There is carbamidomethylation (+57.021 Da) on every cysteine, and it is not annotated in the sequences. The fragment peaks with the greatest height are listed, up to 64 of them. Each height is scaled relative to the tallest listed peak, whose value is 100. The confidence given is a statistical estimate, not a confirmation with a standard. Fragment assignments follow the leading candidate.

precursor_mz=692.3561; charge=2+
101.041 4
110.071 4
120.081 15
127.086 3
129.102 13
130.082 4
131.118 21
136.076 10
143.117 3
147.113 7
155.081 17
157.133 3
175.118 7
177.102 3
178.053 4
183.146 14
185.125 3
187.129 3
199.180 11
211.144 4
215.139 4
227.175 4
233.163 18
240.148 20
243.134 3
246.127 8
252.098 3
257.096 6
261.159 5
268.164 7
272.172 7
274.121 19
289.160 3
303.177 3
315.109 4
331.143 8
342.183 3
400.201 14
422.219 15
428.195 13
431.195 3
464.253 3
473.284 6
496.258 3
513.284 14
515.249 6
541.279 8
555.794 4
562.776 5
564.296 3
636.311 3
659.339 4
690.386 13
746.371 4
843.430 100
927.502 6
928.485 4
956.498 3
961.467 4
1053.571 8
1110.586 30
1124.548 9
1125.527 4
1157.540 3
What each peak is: 175.118 [y1 +R], 303.177 [y2 +Q], 473.284 [y4 +GI], 659.339 [y6 +GE], 746.371 [y7 +S], 843.430 [y8 +P], 422.219 [y8^2+], 1053.571 [y10 +PI], 1110.586 [y11 +G], 555.794 [y11^2+], 274.121 [b2 +LC], 331.143 [b3 +G], 428.195 [b4 +P], 541.279 [b5 +I], 246.127 [a2], 400.201 [a4], 513.284 [a5], 127.086 [GP-CO internal], 155.081 [GP internal], 211.144 [PI internal], 268.164 [GPI internal], 315.109 [CGP internal]
Best hit: LCGPIPSGEGIQR
ID confidence: confident, 99%
Other possibilities: none
Modified residues: only the fixed ones | Theoretical neutral mass: 1382.6976 Da | Mass error: +0.0 ppm | Bond coverage: 9 of 12 | Source protein: (wild Malaysian banana) hypothetical protein (GSMUA_230460.1, A0A804KIN8)

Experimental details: The biological source of the sample is Musa AAB Group. The sample: material: fruit pulp; extract: phenol extraction, ammonium acetate precipitation, tryptic digest. Protease: trypsin. Measurements were performed with Q Exactive as the instrument.